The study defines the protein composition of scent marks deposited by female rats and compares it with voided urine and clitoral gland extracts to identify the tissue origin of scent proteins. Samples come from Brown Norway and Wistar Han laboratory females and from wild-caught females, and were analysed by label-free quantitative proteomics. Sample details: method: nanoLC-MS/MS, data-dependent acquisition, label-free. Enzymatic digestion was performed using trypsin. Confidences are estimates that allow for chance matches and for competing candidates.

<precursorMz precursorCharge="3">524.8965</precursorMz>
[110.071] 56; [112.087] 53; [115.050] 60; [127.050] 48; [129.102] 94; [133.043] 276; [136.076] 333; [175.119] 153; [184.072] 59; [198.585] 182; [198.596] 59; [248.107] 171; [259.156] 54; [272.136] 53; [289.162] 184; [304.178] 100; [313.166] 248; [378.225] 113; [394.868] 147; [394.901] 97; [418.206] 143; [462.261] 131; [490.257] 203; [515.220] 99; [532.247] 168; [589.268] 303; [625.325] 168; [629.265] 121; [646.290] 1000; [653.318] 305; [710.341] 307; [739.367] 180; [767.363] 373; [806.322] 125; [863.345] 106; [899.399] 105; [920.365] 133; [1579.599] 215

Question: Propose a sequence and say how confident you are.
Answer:
1. RFWYGGC(+57.02)GGNENR, confident

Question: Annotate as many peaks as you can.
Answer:
112.087	immonium R-NH3
115.050	int. GG
133.043	immonium C(cam)
136.076	immonium Y
175.119	y1
272.136	y2-NH3
289.162	y2
304.178	b2
418.206	y3
462.261	a3
490.257	b3
515.220	y4-NH3
532.247	y4
589.268	y5
625.325	a4
629.265	y6-NH3
646.290	y6
653.318	b4
710.341	b5
739.367	a6
767.363	b6
806.322	y7
863.345	y8
920.365	y9

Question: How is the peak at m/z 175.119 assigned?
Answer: m/z 175.119: y1, the last residue (R), charge 1+.

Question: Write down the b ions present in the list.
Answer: b2, b3, b4, b5 and b6.